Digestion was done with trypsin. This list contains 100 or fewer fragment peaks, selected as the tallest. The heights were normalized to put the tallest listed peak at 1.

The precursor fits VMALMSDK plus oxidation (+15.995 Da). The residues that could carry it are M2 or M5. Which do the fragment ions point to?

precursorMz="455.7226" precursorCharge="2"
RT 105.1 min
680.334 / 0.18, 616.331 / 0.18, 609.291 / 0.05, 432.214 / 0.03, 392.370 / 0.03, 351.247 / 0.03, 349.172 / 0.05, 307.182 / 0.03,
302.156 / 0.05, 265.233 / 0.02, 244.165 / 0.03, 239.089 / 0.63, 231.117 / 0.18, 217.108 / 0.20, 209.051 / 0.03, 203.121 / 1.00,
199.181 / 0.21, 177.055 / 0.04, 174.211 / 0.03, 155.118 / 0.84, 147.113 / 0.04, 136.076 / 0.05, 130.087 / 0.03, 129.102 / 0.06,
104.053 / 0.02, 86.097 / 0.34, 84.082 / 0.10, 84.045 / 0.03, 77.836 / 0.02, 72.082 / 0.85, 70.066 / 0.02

The modified residue is M5: VMALM(ox)SDK. Evidence: b2 at 231.117, b3 at 302.156 and y6 at 680.334. Fits M5. Does not fit M2.

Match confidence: secure
Ion assignments: y1 = 147.113, y3 = 349.172, y5 = 609.291, y6 = 680.334, b2 = 231.117, b3 = 302.156, y1-18 = 129.102, y1-17 = 130.087, y6-64 = 616.331, a2 = 203.121, imm. V = 72.082, imm. K-17 = 84.082, imm. L/I = 86.097, imm. M = 104.053